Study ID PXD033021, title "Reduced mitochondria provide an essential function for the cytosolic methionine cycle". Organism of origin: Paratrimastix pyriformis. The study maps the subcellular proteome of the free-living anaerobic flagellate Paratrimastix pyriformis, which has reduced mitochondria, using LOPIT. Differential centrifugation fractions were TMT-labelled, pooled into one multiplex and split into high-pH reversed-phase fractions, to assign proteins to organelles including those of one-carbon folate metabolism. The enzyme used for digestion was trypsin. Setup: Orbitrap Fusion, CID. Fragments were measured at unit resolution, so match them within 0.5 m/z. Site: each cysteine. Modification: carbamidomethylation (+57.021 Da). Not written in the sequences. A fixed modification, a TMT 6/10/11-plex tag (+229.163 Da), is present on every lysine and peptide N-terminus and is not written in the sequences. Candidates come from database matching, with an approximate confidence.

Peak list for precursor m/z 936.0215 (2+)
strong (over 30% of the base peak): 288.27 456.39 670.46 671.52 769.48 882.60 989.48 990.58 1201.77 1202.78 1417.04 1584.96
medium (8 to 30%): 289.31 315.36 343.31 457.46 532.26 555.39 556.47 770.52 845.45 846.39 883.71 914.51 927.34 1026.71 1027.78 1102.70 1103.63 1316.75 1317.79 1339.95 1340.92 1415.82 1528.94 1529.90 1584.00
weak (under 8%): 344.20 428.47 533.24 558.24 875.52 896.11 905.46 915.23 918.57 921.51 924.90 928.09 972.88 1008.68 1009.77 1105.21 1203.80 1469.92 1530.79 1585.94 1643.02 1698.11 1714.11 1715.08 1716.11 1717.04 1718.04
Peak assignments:
y(2) 288.27
y(4) 532.26
y(7) 845.45
y(9) 989.48
y(10) 1102.70
y(11) 1201.77
y(12) 1316.75
y(13) 1415.82
y(14) 1528.94
b(1) 343.31
b(2) 456.39
b(3) 555.39
b(4) 670.46
b(5) 769.48
b(6) 882.60
b(8) 1026.71
b(11) 1339.95
b(13) 1584.00
y(8)-H2O 914.51
b(7)-H2O 921.51
b(8)-H2O 1008.68
a(1) 315.36
a(2) 428.47
parent-H2O++ 927.34
b(2) 13C 457.46
y(4) 13C 533.24
b(4) 13C 671.52
y(7) 13C 846.39
b(8)-H2O 13C 1009.77
Suggested sequence: LIVDVLGSPTDEDLR (0.99)
Formula: C79[13C]4H140N19[15N]O28
Calculated monoisotopic mass: 1870.0250 Da
Precursor error: +1.8 ppm
Share of listed intensity explained: 57%
Cleavages seen: 9 of 14
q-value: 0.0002
Organism: Paratrimastix pyriformis
Neutral mass: 1870.028 Da
Stretches of unproven order: G7-S8, P9-D11, E12-D13, L14-R15